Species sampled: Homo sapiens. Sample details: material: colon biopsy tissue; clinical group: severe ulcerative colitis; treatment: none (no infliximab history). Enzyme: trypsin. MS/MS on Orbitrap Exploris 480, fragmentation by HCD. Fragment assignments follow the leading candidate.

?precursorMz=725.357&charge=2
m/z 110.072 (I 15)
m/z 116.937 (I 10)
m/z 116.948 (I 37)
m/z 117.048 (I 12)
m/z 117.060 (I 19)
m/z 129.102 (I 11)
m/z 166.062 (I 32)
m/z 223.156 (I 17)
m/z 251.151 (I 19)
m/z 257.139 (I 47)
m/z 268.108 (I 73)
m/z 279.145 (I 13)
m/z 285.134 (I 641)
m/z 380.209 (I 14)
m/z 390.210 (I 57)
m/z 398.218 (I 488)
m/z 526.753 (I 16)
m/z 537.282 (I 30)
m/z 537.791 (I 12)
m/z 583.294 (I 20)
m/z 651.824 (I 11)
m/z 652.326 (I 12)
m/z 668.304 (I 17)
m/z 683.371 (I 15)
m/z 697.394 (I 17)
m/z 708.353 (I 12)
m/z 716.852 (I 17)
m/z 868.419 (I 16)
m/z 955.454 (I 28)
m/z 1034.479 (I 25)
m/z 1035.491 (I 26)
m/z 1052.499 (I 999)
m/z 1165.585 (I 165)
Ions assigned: 390.210 (y4) | 668.304 (y6 +YD) | 868.419 (y8 +TV) | 955.454 (y9 +S) | 1052.499 (y10 +P) | 526.753 (y10 2+) | 1165.585 (y11 +I) | 583.294 (y11 2+) | 651.824 (y12 2+ +H) | 285.134 (b2 +FH) | 398.218 (b3 +I) | 1034.479 (y10-H2O) | 380.209 (b3-H2O) | 257.139 (a2) | 716.852 (parent-NH3 2+) | 223.156 (internal-HI-CO) | 251.151 (internal-HI) | 110.072 (imm(H)) | 652.326 (y12 2+ iso1) | 1035.491 (y10-H2O iso1)
Suggested sequence: FHIPSTVYDSAGR (very strong, 99%)
Mods: none
Elemental formula: C65H96N18O20
Calculated mass: 1448.7048 Da
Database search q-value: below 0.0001
Observed mass: 1448.699 Da
Stretches of unproven order: T6-V7, Y8-D9, S10-R13